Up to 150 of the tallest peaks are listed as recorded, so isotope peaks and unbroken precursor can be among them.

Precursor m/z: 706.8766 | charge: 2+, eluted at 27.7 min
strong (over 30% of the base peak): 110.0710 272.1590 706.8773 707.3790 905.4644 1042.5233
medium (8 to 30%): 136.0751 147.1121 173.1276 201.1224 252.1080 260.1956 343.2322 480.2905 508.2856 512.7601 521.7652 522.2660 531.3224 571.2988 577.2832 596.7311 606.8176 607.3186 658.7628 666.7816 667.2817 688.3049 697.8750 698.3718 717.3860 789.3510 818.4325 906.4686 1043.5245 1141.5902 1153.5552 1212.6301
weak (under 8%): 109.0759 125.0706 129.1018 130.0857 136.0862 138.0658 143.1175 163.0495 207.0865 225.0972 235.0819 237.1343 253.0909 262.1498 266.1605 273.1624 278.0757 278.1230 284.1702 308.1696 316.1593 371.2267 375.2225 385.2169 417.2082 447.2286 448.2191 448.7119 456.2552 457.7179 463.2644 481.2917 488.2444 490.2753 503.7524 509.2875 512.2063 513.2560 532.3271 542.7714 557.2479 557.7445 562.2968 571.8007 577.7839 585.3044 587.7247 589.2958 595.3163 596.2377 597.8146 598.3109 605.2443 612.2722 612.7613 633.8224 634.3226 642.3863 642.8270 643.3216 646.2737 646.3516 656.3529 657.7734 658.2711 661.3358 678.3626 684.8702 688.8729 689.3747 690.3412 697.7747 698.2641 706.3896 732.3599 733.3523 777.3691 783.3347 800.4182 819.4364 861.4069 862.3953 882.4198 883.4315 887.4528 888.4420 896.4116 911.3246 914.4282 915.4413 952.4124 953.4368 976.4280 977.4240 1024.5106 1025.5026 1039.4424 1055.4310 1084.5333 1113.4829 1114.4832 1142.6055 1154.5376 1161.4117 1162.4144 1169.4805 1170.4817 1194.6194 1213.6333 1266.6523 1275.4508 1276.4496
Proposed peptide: TVAVHSTADRDLK
Conf.: confident, 99%
Mods: none; Chemical formula: C59H101N19O21; Theoretical neutral mass: 1411.7419 Da; Explained intensity: 72%; Bond coverage: 12 of 12; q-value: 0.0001; Precursor neutral mass: 1411.739 Da; Stretches of unproven order: none
Fragment annotation:
- Imm-H, 110.0710
- y1-18, 129.1018
- y1-17, 130.0857
- y1, 147.1121
- a2, 173.1276
- b2, 201.1224
- int HS-18, 207.0865
- int HS, 225.0972
- int VH, 237.1343
- y2, 260.1956
- b3, 272.1590
- b3 iso1, 273.1624
- int AVH, 308.1696
- a4, 343.2322
- b4, 371.2267
- y3, 375.2225
- int RDL, 385.2169
- a5, 480.2905
- a5 iso1, 481.2917
- b5-18, 490.2753
- b5, 508.2856
- b5 iso1, 509.2875
- y9-18^2+, 512.7601
- y9^2+, 521.7652
- y9^2+ iso1, 522.2660
- y4, 531.3224
- y4 iso1, 532.3271
- y10-18^2+, 562.2968
- y10^2+, 571.2988
- y10^2+ iso1, 571.8007
- b11^2+, 577.2832
- b11^2+ iso1, 577.7839
- b6, 595.3163
- y11-18^2+, 597.8146
- y11-18^2+ iso1, 598.3109
- y11^2+, 606.8176
- y11^2+ iso1, 607.3186
- b12^2+, 633.8224
- b12^2+ iso1, 634.3226
- y5, 646.3516
- y12^2+, 656.3529
- precursor-18^2+, 697.8750
- precursor-18^2+ iso1, 698.3718
- precursor^2+, 706.8773
- precursor^2+ iso1, 707.3790
- y6, 717.3860
- y7-18, 800.4182
- y7, 818.4325
- y7 iso1, 819.4364
- b9, 882.4198
- y8-18, 887.4528
- y8-17, 888.4420
- y8, 905.4644
- y8 iso1, 906.4686
- y9-18, 1024.5106
- y9, 1042.5233
- y9 iso1, 1043.5245
- y10, 1141.5902
- b11, 1153.5552
- y11-18, 1194.6194
- y11, 1212.6301
- y11 iso1, 1213.6333

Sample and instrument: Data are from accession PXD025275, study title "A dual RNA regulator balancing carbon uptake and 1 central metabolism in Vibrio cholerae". The material is from Vibrio cholerae O1 biovar El Tor str. N16961. Conditions of this sample: material: cell lysate immunoprecipitate; genotype: wild type with SPA-tagged vcdP over-expression plasmid; treatment: anti-FLAG pull-down; medium: LB; time: mid-log phase. Protein digestion was performed with trypsin. Instrument: Q Exactive Plus (fragmentation by HCD).